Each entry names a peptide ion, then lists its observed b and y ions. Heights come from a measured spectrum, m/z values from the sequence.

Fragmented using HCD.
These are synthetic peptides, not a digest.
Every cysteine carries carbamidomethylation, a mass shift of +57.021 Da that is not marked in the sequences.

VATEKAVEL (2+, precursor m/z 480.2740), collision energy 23
132.102 340 y1+
171.113 509 b2+
261.145 80 y2+
272.160 40 b3+
395.221 140 y7++
401.203 30 b4+
414.727 110 b8++
430.740 20 y8++
529.298 90 b5+
559.345 60 y5+
600.335 80 b6+
688.388 110 y6+
699.404 230 b7+
789.435 999 y7+
828.446 430 b8+
860.472 300 y8+

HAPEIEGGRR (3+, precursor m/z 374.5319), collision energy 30
175.119 230 y1+
209.103 500 b2+
223.135 120 y4++
344.198 170 y6++
408.720 40 y7++
435.199 40 b4+
445.263 70 y4+
457.246 999 y8++
492.765 390 y9++
574.306 30 y5+
687.390 40 y6+
816.432 30 y7+

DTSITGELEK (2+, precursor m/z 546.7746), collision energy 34
147.113 110 y1+
217.082 210 b2+
276.155 150 y2+
304.114 60 b3+
389.239 200 y3+
518.282 40 y4+
575.304 330 y5+
676.351 999 y6+
789.435 240 y7+
876.467 490 y8+

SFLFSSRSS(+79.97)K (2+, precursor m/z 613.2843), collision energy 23
147.113 130 y1+
235.108 909 b2+
314.111 50 y2+
348.192 829 b3+
401.143 50 y3+
439.692 160 y7++
495.260 170 b4+
496.234 819 y8++
557.244 100 y4+
569.768 100 y9++
644.276 250 y5+
731.308 759 y6+
825.425 170 b7+
878.377 999 y7+
991.461 340 y8+

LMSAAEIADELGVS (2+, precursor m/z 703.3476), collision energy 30
106.050 190 y1+
205.118 430 y2+
245.132 420 b2+
262.140 90 y3+
332.164 190 b3+
375.224 80 y4+
403.201 60 b4+
474.238 140 b5+
603.281 769 b6+
716.365 500 b7+
787.402 290 b8+
902.429 330 b9+
1003.494 90 y10+
1031.471 999 b10+
1144.555 120 b11+
1201.577 360 b12+

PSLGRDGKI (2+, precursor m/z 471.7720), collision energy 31
132.102 80 y1+
185.092 260 b2+
260.197 20 y2+
317.218 60 y3+
406.225 250 b8++
423.246 100 y8++
432.245 30 y4+
511.299 20 b5+
626.326 100 b6+
645.368 380 y6+
683.347 30 b7+
758.452 500 y7+
811.442 130 b8+
845.484 999 y8+

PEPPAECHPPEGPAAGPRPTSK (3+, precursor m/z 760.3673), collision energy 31
227.103 436 b2+
324.155 51 b3+
491.277 51 y10++
508.219 77 b9++
519.788 51 y11++
621.266 51 b11++
632.836 51 y13++
681.362 897 y14++
742.421 77 y7+
749.892 26 y15++
813.458 51 y8+
829.907 51 y16++
894.428 26 y17++
918.377 51 b8+
929.947 103 y18++
978.473 359 y19++
981.548 51 y10+
1015.430 51 b9+
1027.000 999 y20++
1038.569 103 y11+
1091.521 26 y21++
1264.664 77 y13+
1361.717 128 y14+

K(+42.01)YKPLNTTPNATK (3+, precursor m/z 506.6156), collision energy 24
147.113 30 y1+
248.160 20 y2+
265.650 110 y5++
316.174 40 y6++
319.198 20 y3+
334.176 40 b2+
336.708 30 b5++
366.698 20 y7++
393.729 70 b6++
423.719 10 y8++
433.241 20 y4+
444.253 160 b7++
462.271 20 b3+
480.261 30 y9++
494.777 110 b8++
528.788 10 y10++
530.293 999 y5+
592.835 90 y11++
631.341 190 y6+
672.408 80 b5+
674.367 60 y12++
732.389 190 y7+
786.451 80 b6+
846.432 60 y8+
887.499 40 b7+
988.546 30 b8+

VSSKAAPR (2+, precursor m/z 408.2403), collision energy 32
175.119 559 y1+
187.108 90 b2+
271.674 180 y5++
272.172 170 y2+
315.190 240 y6++
343.209 350 y3+
358.706 569 y7++
414.246 999 y4+
473.272 30 b5+
542.341 250 y5+
629.373 470 y6+
716.405 340 y7+

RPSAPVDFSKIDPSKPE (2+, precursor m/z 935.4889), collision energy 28
245.113 90 y2+
254.161 30 b2+
373.208 40 y3+
412.230 10 b4+
557.293 360 y5+
657.346 50 b12++
672.320 30 y6+
705.872 20 b13++
723.378 130 b7+
749.388 40 b14++
785.404 10 y7+
813.436 999 b15++
861.962 50 b16++
957.479 20 b9+
1000.531 10 y9+
1085.574 40 b10+
1147.599 50 y10+
1198.658 50 b11+
1313.685 390 b12+
1616.817 10 y15+
1625.865 20 b15+

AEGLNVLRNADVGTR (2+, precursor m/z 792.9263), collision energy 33
175.119 148 y1+
201.087 55 b2+
258.108 111 b3+
333.188 37 y3+
371.193 19 b4+
432.257 999 y4+
485.235 19 b5+
501.278 37 y9++
547.283 19 y5+
584.304 37 b6+
618.321 37 y6+
692.886 296 y13++
732.363 74 y7+
853.489 37 b8+
1153.596 481 b11+
1252.664 19 b12+

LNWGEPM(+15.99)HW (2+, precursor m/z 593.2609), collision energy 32
205.097 440 y1+
228.134 500 b2+
342.156 589 y2+
479.697 60 y7++
489.191 120 y3+
586.244 999 y4+
715.287 60 y5+
772.308 539 y6+
958.388 400 y7+
1072.431 100 y8+

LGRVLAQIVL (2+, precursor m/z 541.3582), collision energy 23
132.102 40 y1+
231.170 290 y2+
344.254 30 y3+
369.735 250 b7++
426.282 999 b4+
472.313 10 y4+
475.811 470 b9++
539.366 40 b5+
610.404 30 b6+
738.462 410 b7+
851.546 849 b8+
950.615 90 b9+